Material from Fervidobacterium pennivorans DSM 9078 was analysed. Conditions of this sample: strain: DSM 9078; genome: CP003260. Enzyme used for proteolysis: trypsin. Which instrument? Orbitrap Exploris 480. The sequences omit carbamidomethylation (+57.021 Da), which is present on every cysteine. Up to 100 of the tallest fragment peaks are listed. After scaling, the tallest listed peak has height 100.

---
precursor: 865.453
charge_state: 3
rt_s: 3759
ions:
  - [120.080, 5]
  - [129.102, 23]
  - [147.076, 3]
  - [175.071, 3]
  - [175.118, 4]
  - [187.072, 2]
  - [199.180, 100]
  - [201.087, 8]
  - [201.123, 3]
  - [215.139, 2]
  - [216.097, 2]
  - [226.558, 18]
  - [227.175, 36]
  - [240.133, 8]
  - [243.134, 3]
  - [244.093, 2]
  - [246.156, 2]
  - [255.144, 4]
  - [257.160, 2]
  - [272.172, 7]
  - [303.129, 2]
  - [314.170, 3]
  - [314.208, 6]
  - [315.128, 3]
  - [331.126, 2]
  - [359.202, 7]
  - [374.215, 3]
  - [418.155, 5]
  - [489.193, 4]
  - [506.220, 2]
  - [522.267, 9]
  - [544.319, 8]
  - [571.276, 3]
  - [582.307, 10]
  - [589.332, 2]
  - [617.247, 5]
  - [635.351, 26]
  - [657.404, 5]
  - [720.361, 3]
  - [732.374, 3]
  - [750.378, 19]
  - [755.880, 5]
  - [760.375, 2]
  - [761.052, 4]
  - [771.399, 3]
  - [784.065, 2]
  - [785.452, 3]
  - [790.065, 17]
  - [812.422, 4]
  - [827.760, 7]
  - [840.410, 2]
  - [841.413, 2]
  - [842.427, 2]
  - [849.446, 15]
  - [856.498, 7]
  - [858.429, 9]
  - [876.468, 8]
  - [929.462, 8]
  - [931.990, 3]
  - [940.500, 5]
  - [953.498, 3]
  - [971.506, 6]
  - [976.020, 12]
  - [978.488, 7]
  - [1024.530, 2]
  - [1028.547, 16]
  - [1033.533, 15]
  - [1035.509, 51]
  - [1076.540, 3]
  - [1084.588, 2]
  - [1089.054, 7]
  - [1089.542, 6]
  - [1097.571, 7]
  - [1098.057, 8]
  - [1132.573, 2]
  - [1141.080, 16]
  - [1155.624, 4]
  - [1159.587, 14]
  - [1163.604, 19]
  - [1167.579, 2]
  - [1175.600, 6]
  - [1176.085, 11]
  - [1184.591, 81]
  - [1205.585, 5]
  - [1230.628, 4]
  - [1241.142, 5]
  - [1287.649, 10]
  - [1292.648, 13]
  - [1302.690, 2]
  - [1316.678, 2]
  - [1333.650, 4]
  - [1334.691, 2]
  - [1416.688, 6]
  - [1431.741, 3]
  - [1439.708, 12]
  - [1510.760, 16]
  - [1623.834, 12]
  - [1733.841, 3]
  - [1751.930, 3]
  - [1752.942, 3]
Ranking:
* IISSQDAQKLAFEKGEVDIYSPR	confident
Calculated monoisotopic mass: 2593.3388 Da | Matched intensity: 76% | Backbone bonds with an ion: 22 of 22 | Precursor neutral mass: 2593.337 Da | Residues the ladder does not order: none
Interpreted peaks:
- a(2), 199.180
- y(21)(2+), 1184.591
- y(9), 1035.509
- b(2), 227.175
- y(5), 635.351
- y(10), 1163.604
- y(6), 750.378
- y(21)(3+), 790.065
- y(20)(2+), 1141.080
- b(19)-NH3(2+), 1028.547
- y(13), 1510.760
- y(18)(2+), 1033.533
- y(7), 849.446
- y(11), 1292.648
- y(17)(2+), 976.020
- y(14), 1623.834
- y(12), 1439.708
- y(21)-NH3(2+), 1176.085
- y(10)(2+), 582.307
- y(4), 522.267
- y(15)(2+), 876.468
- y(8), 978.488
- y(19)(2+), 1097.571
- y(2), 272.172
- y(22)(3+), 827.760
- y(3), 359.202
- y(19)-NH3(2+), 1089.054
- b(3), 314.208
- b(9), 971.506
- y(21)-H2O(2+), 1175.600
- y(13)(2+), 755.880
- y(22)(2+), 1241.142
- y(16)(2+), 940.500
- internal-SSQD, 418.155
- immonium F, 120.080
- y(14)(2+), 812.422
- y(20)(3+), 761.052
- y(2)-NH3, 255.144
- y(1), 175.118
- b(11), 1155.624
- y(15) isotope, 1752.942
- b(13), 1431.741
- y(12)(2+), 720.361
- internal-IS, 201.123
- y(6)-H2O, 732.374
- y(16)-NH3(2+), 931.990
- y(15), 1751.930
- b(9)-H2O, 953.498
- internal-QDA, 315.128
- internal-SS, 175.071
- internal-SS-CO, 147.076
- y(20)-NH3(2+), 1132.573
- internal-SQ, 216.097
- b(12), 1302.690
- b(10), 1084.588
- internal-SSQ, 303.129
- internal-DA, 187.072
- internal-QD, 244.093
- internal-QK, 257.160
- y(18)-H2O(2+), 1024.530
- internal-SQD, 331.126
Probably co-isolated: AEIEGAMGDAQIGLQAR [z=2] - b(2) 201.087, y(2) 246.156, b(3) 314.170, y(3) 374.215, y(5) 544.319, b(6) 571.276, y(6) 657.404, y(8) 856.498, y(11) 1159.587, y(12) 1230.628, y(13) 1287.649, y(14) 1416.688